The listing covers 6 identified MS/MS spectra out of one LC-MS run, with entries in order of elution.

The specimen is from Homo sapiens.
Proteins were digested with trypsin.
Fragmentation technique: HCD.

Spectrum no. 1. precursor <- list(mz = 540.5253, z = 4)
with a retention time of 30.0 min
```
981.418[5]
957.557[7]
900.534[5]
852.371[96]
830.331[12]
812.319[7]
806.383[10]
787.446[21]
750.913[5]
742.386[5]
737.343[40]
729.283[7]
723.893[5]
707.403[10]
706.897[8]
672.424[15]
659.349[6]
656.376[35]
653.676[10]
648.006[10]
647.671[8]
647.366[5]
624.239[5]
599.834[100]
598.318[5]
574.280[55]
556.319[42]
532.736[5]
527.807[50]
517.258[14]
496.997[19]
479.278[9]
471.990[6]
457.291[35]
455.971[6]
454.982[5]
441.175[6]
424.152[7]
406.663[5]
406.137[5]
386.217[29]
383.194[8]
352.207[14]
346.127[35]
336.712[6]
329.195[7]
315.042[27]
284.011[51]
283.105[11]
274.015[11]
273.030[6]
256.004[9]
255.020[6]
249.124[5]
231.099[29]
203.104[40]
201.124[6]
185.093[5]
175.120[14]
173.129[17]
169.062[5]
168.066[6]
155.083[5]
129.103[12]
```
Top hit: EGNGTSNSTLSGPGLDSKPGKR
Estimated probability: 0.99
Peaks accounted for: 169.06 = b2-H2O, 175.12 = y1, 283.11 = b3-H2O, 336.71 = y6²⁺, 352.21 = y10³⁺, 383.19 = int. PGLD, 441.18 = b5-H2O, 457.29 = y4, 479.28 = y9²⁺, 527.81 = y10²⁺, 556.32 = y11²⁺, 598.32 = int. PGLDSK, 599.83 = y12²⁺, 647.37 = y13-H2O²⁺, 656.38 = y13²⁺, 672.42 = y6, 706.90 = y14²⁺, 707.40 = y14²⁺ 13C, 729.28 = b8-H2O, 787.45 = y7, 830.33 = b9-H2O, 900.53 = y8, 957.56 = y9

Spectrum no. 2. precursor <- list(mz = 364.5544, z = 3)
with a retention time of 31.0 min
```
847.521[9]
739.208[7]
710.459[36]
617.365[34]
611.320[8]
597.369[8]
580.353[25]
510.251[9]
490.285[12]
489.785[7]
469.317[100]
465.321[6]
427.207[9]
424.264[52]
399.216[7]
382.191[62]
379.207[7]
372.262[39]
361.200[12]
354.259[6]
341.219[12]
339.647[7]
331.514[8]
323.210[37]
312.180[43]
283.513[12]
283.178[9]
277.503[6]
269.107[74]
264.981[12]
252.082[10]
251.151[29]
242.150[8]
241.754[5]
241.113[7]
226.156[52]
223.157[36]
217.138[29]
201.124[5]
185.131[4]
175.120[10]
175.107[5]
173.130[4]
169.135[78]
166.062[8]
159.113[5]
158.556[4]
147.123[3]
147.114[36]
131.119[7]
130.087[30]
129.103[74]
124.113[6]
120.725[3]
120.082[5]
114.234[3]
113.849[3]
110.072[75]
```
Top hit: LMHIQPPKK
Estimated probability: 0.99
Peaks accounted for: 110.07 = H immonium, 129.10 = y1-H2O, 130.09 = y1-NH3, 147.11 = y1, 217.14 = a2, 223.16 = int. HI-CO, 226.16 = int. PK, 241.11 = int. MH-CO, 242.15 = int. IQ, 251.15 = int. HI, 269.11 = int. MH, 283.18 = y7³⁺, 323.21 = int. PPK, 372.26 = y3, 382.19 = b3, 424.26 = y7²⁺, 469.32 = y4, 489.79 = y8²⁺, 510.25 = int. MHIQ, 580.35 = y5-NH3, 597.37 = y5, 710.46 = y6, 847.52 = y7

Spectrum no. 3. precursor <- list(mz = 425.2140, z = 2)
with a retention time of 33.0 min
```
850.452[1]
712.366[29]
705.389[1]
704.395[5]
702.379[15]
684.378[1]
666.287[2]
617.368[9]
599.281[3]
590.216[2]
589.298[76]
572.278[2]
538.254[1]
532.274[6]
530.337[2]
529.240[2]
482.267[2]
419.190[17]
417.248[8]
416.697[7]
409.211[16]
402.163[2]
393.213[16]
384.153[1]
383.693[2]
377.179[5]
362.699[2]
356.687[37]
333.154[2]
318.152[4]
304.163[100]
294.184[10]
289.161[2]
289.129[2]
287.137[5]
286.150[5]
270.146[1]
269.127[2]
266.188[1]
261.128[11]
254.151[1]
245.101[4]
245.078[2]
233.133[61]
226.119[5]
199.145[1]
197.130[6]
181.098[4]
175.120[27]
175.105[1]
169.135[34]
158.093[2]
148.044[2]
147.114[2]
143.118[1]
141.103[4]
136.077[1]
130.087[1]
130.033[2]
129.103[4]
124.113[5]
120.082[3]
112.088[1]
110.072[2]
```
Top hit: M(ox)LGLDER
Estimated probability: 0.99
Peaks accounted for: 112.09 = R-NH3 immonium, 158.09 = y1-NH3, 175.12 = y1, 197.13 = b2-CH4SO, 233.13 = a2, 245.08 = int. DE, 254.15 = b3-CH4SO, 261.13 = b2, 286.15 = y2-H2O, 287.14 = y2-NH3, 304.16 = y2, 318.15 = b3, 393.21 = prec-CH4SO²⁺, 402.16 = y3-NH3, 416.70 = prec-NH3²⁺, 419.19 = y3, 482.27 = b5-CH4SO, 532.27 = y4, 589.30 = y5, 684.38 = y6-H2O, 702.38 = y6

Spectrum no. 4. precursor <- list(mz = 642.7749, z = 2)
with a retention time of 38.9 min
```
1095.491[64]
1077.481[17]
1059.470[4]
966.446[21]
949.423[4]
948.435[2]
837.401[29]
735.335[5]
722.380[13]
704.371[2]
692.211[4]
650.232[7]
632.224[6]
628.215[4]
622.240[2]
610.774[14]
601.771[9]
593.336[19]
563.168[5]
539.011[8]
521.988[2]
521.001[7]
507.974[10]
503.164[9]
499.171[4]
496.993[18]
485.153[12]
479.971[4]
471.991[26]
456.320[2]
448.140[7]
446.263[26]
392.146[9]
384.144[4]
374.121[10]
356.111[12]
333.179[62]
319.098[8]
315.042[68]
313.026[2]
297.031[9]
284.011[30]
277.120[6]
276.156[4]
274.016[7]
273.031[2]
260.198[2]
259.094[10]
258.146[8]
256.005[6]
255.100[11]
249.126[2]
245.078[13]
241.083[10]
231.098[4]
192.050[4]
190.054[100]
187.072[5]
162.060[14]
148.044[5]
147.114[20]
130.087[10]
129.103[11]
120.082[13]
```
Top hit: (ac)-M(ox)EEDEFIGEK
Estimated probability: 0.99
Peaks accounted for: 120.08 = F immonium, 129.10 = y1-H2O, 130.09 = y1-NH3, 147.11 = y1, 162.06 = a1, 187.07 = int. GE, 190.05 = b1, 231.10 = int. EE-CO, 241.08 = int. EE-H2O, 245.08 = int. ED, 249.13 = int. EF-CO, 255.10 = b2-CH4SO, 258.15 = y2-H2O, 259.09 = int. EE, 276.16 = y2, 277.12 = int. EF, 319.10 = b2, 333.18 = y3, 356.11 = int. EED-H2O, 374.12 = int. EED, 384.14 = b3-CH4SO, 392.15 = int. DEF, 446.26 = y4, 448.14 = b3, 499.17 = b4-CH4SO, 503.16 = int. EEDE, 563.17 = b4, 593.34 = y5, 610.77 = prec-CH4SO²⁺, 628.22 = b5-CH4SO, 692.21 = b5, 704.37 = y6-H2O, 722.38 = y6, 837.40 = y7, 948.44 = y8-H2O, 949.42 = y8-NH3, 966.45 = y8, 1077.48 = y9-H2O, 1095.49 = y9

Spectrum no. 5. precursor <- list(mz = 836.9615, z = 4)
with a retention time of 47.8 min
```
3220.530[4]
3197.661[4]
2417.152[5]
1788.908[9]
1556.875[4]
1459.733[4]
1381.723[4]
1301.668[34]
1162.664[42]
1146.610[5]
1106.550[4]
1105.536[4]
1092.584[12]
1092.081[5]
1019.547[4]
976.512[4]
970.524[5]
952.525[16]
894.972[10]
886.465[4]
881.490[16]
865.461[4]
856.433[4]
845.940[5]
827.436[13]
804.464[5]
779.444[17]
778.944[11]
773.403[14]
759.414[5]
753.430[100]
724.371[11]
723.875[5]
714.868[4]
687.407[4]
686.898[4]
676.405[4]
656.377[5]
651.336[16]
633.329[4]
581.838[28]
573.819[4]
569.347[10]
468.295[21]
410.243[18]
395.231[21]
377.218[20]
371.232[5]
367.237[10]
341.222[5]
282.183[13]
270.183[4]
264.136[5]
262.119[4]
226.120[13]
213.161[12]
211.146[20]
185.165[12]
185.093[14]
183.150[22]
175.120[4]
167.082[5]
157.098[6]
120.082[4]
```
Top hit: GSVPSPSPRPQALDATQVPSPLPLAQPSTPPVR
Estimated probability: 0.90
Peaks accounted for: 157.10 = int. PS-CO, 167.08 = int. PS-H2O, 175.12 = y1, 183.15 = int. PL-CO, 185.09 = int. PS, 211.15 = int. PL, 226.12 = b3-H2O, 282.18 = int. PLA, 377.22 = y7²⁺, 395.23 = int. PSPL, 410.24 = int. PQAL, 468.30 = y4, 569.35 = y5, 581.84 = y11²⁺, 656.38 = y6, 686.90 = y13²⁺, 753.43 = y7, 778.94 = y15²⁺, 779.44 = y15²⁺ 13C, 865.46 = b9, 881.49 = y8, 886.47 = b18-NH3²⁺, 894.97 = b18²⁺, 952.53 = y9, 1092.08 = b22²⁺, 1162.66 = y11, 1556.88 = y15

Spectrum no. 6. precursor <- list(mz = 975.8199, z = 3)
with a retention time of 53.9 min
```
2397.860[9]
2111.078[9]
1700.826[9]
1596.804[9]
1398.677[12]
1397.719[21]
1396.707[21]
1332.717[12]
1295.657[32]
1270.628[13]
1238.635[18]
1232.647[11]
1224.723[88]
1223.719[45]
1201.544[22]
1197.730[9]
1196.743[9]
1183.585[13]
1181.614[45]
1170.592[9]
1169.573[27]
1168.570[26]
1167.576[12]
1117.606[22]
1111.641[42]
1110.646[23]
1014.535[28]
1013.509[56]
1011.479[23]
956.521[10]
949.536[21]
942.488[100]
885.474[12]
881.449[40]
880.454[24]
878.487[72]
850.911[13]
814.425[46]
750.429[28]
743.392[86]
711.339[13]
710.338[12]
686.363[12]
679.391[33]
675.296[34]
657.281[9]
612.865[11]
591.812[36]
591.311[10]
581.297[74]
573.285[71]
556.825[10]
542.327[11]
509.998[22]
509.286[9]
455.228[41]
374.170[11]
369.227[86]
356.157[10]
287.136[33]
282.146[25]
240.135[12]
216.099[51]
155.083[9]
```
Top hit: SQASVSDPMNALQSLTGGPAAGAAGIGM(ox)PPR
Estimated probability: 0.99
Peaks accounted for: 155.08 = int. GP, 216.10 = b2, 240.14 = int. PAA, 287.14 = b3, 356.16 = b4-H2O, 369.23 = y3, 374.17 = b4, 455.23 = b5-H2O, 509.29 = y5-CH4SO, 573.29 = y5, 591.31 = y13²⁺, 657.28 = b7-H2O, 675.30 = b7, 679.39 = y7-CH4SO, 686.36 = y6, 743.39 = y7, 750.43 = y8-CH4SO, 814.43 = y8, 878.49 = y10-CH4SO, 885.47 = y9, 942.49 = y10, 1013.51 = y11, 1181.61 = y13, 1183.59 = y25²⁺, 1201.54 = b12, 1238.64 = y14, 1295.66 = y15, 1396.71 = y16, 1397.72 = y16 13C, 1596.80 = y18